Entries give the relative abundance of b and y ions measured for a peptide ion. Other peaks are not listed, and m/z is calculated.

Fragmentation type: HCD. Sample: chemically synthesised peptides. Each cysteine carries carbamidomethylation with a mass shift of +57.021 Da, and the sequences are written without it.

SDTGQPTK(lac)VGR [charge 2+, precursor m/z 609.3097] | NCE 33
(1015.553; 3) [y9]
(914.505; 12) [y8]
(857.484; 4) [y7]
(729.425; 100) [y6]
(632.373; 4) [y5]
(531.325; 2) [y4]
(493.743; 1) [b9 2+]
(489.194; 3) [b5]
(365.216; 7) [y6 2+]
(361.135; 2) [b4]
(331.209; 6) [y3]
(304.114; 6) [b3]
(232.140; 8) [y2]
(203.066; 9) [b2]
(175.119; 9) [y1]

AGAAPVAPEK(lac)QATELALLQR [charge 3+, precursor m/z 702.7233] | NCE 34
(1639.901; 3) [y14]
(1568.864; 17) [y13]
(1471.812; 5) [y12]
(1393.696; 4) [b14]
(1342.769; 10) [y11]
(1163.605; 5) [b12]
(1142.653; 39) [y10]
(1092.568; 7) [b11]
(1014.594; 70) [y9]
(964.510; 9) [b10]
(943.557; 88) [y8]
(918.515; 6) [y16 2+]
(842.509; 58) [y7]
(820.454; 11) [y14 2+]
(784.936; 32) [y13 2+]
(713.467; 70) [y6]
(697.352; 11) [b14 2+]
(671.888; 3) [y11 2+]
(600.383; 89) [y5]
(582.306; 3) [b12 2+]
(538.298; 50) [b7]
(529.346; 56) [y4]
(467.261; 45) [b6]
(416.262; 45) [y3]
(368.193; 13) [b5]
(303.178; 28) [y2]
(271.140; 42) [b4]
(200.103; 100) [b3]
(175.119; 48) [y1]
(129.066; 17) [b2]

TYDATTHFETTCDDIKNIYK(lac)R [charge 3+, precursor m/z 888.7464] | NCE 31
(1874.895; 1) [y14]
(1236.658; 1) [y9]
(1121.631; 1) [y8]
(1066.448; 4) [b9]
(937.405; 6) [b8]
(893.520; 4) [y6]
(864.417; 1) [y13 2+]
(790.337; 7) [b7]
(765.425; 22) [y5]
(714.790; 2) [b12 2+]
(698.848; 3) [y10 2+]
(651.382; 4) [y4]
(618.833; 3) [y9 2+]
(561.319; 2) [y8 2+]
(552.230; 1) [b5]
(538.298; 12) [y3]
(533.727; 1) [b9 2+]
(503.806; 7) [y7 2+]
(469.206; 2) [b8 2+]
(451.182; 4) [b4]
(447.264; 12) [y6 2+]
(380.145; 6) [b3]
(375.235; 2) [y2]
(265.118; 6) [b2]
(175.119; 100) [y1]

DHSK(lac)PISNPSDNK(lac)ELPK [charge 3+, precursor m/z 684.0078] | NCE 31
(1250.565; 15) [b11]
(1213.606; 6) [y10]
(1135.538; 1) [b10]
(1099.563; 31) [y9]
(1002.510; 10) [y8]
(952.455; 15) [b16 2+]
(951.453; 25) [b8]
(915.478; 15) [y7]
(847.387; 2) [b14 2+]
(800.451; 14) [y6]
(750.378; 9) [b6]
(686.408; 1) [y5]
(637.294; 3) [b5]
(625.786; 6) [b11 2+]
(550.285; 75) [y9 2+]
(540.241; 54) [b4]
(375.693; 2) [b6 2+]
(357.250; 5) [y3]
(253.093; 33) [b2]
(244.166; 100) [y2]
(147.113; 58) [y1]
(127.050; 1) [b2 2+]

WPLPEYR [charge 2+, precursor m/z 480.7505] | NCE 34
(774.414; 100) [y6]
(677.362; 25) [y5]
(564.278; 99) [y4]
(397.223; 13) [b3]
(338.182; 36) [y2]
(284.139; 10) [b2]
(282.642; 8) [y4 2+]
(175.119; 60) [y1]

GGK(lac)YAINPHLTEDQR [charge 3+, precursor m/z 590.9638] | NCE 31
(1222.617; 1) [y10]
(1123.589; 1) [b10]
(1109.533; 6) [y9]
(1010.505; 5) [b9]
(995.490; 33) [y8]
(898.438; 6) [y7]
(828.921; 2) [y13 2+]
(776.394; 1) [b7]
(761.379; 14) [y6]
(728.863; 23) [y12 2+]
(662.351; 5) [b6]
(648.295; 25) [y5]
(647.331; 18) [y11 2+]
(612.822; 1) [b11 2+]
(611.812; 10) [y10 2+]
(555.270; 14) [y9 2+]
(549.267; 1) [b5]
(505.756; 1) [b9 2+]
(498.249; 36) [y8 2+]
(478.230; 2) [b4]
(449.723; 18) [y7 2+]
(418.204; 9) [y3]
(315.166; 100) [b3]
(303.178; 58) [y2]
(275.137; 1) [b5 2+]
(175.119; 14) [y1]
(115.050; 7) [b2]

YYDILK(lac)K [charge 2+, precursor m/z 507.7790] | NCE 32
(851.487; 35) [y6]
(688.424; 100) [y5]
(573.397; 21) [y4]
(555.245; 3) [b4]
(460.313; 37) [y3]
(442.161; 17) [b3]
(426.247; 1) [y6 2+]
(347.229; 56) [y2]
(327.134; 10) [b2]
(147.113; 27) [y1]

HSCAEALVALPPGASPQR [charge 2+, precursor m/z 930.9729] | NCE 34
(1723.880; 7) [y17]
(1636.848; 16) [y16]
(1405.780; 8) [y14]
(1276.737; 19) [y13]
(1205.700; 16) [y12]
(1092.616; 39) [y11]
(1052.519; 12) [b10]
(993.548; 56) [y10]
(939.435; 29) [b9]
(922.510; 10) [y9]
(868.398; 17) [b8]
(809.426; 100) [y8]
(769.330; 31) [b7]
(656.246; 19) [b6]
(585.209; 12) [b5]
(558.299; 50) [y5]
(400.230; 7) [y3]
(303.178; 12) [y2]
(225.098; 27) [b2]
(175.119; 42) [y1]

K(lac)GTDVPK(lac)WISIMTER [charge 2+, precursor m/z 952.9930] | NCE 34
(1704.863; 2) [y14]
(1647.841; 2) [y13]
(1546.793; 5) [y12]
(1431.766; 7) [y11]
(1332.698; 100) [y10]
(1235.645; 5) [y9]
(1169.620; 1) [b9]
(1035.529; 18) [y8]
(849.450; 11) [y7]
(736.366; 16) [y6]
(666.853; 7) [y10 2+]
(649.334; 3) [y5]
(573.288; 3) [b5]
(536.250; 6) [y4]
(474.219; 22) [b4]
(405.209; 3) [y3]
(359.193; 9) [b3]
(304.162; 1) [y2]
(258.145; 11) [b2]
(175.119; 7) [y1]